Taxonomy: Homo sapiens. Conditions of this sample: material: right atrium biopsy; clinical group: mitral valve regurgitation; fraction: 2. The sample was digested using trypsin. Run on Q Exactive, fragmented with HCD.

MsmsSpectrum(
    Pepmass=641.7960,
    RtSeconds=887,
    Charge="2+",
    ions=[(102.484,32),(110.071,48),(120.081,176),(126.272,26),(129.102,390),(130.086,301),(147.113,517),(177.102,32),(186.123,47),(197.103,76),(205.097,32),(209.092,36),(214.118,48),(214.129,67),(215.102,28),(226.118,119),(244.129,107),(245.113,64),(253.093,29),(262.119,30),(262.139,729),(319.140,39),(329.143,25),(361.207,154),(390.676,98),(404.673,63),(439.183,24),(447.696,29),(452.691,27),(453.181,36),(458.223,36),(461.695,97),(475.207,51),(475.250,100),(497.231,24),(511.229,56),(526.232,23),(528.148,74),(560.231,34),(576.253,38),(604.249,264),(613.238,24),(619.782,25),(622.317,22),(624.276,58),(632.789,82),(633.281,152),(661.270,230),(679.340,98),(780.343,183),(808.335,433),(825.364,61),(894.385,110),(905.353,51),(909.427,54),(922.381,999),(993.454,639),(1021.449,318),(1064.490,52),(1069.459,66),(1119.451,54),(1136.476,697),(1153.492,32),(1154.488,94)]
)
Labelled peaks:
ion	m/z
b8	922.381
y2	262.139
b10	1136.476
a9	993.454
y1	147.113
b7	808.335
y1-H2O	129.102
b9	1021.449
y1-NH3	130.086
b5	604.249
b6	661.270
a7	780.343
imm. F	120.081
y3	361.207
prec-NH3²⁺	633.281
a8	894.385
y2-H2O	244.129
y4	475.250
y6	679.340
b8²⁺	461.695
prec-H2O²⁺	632.789
b2-NH3	197.103
b2	214.129
y9	1069.459
y2-NH3	245.113
b7²⁺	404.673
b9²⁺	511.229
b10-NH3	1119.451
y8	909.427
b4	475.207
b8-NH3	905.353
internal-NV	214.118
internal-NV-CO	186.123
internal-GFN	319.140
a5	576.253
y4-NH3	458.223
b8-NH3²⁺	453.181
b10-NH3²⁺	560.231
internal-GF-CO	177.102
internal-GF	205.097
internal-FN	262.119
internal-VD	215.102
b8-H2O²⁺	452.691
internal-NVD	329.143
y9-H2O²⁺	526.232
y5	622.317
Putative peptide: GRC[+57.0215]TEGFNVDK (0.99)
Modifications: carbamidomethylation on C3
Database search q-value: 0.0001
Protein match: Vitronectin (VTN, P04004)
Residues: 26-36
Protein's organism: Homo sapiens
Measured neutral mass: 1281.577 Da
Stretches of unproven order: G1-R2